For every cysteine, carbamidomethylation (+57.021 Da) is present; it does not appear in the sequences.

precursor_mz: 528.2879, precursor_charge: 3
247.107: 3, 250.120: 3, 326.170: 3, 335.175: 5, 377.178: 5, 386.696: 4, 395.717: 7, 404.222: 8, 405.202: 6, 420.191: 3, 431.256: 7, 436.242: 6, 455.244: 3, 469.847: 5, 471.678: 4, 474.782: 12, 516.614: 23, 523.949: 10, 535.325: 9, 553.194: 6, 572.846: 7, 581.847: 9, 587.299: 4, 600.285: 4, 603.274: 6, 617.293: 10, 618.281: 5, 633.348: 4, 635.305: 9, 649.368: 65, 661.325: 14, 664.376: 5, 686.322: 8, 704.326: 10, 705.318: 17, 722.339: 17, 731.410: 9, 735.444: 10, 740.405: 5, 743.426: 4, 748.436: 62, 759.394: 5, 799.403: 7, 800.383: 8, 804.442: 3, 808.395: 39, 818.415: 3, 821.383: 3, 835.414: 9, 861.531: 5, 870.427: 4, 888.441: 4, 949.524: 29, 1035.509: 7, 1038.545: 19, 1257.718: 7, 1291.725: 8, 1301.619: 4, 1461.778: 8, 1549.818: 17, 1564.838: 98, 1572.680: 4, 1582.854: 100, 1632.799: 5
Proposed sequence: QYEK(hib)SIVNYKPK [very likely, 90%]
Chemical formula: C73H115N17O22
Error: +1.0 ppm
Intensity explained: 45%
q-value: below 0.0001
Annotated peaks: 535.325 y4, 649.368 y5, 748.436 y6, 861.531 y7, 474.782 y8 2+, 581.847 y9 2+, 1291.725 y10, 635.305 b4, 722.339 b5, 835.414 b6, 731.410 y6-NH3, 572.846 y9-H2O 2+, 617.293 b4-H2O, 618.281 b4-NH3, 704.326 b5-H2O, 705.318 b5-NH3, 1582.854 prec

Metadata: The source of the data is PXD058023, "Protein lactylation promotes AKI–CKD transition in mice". Material from Mus musculus was analysed. Recorded for this sample: material: kidney. Protease: trypsin. Data acquired on timsTOF Pro. Processing: isotope clusters collapsed and converted to charge 1; other peaks left as measured.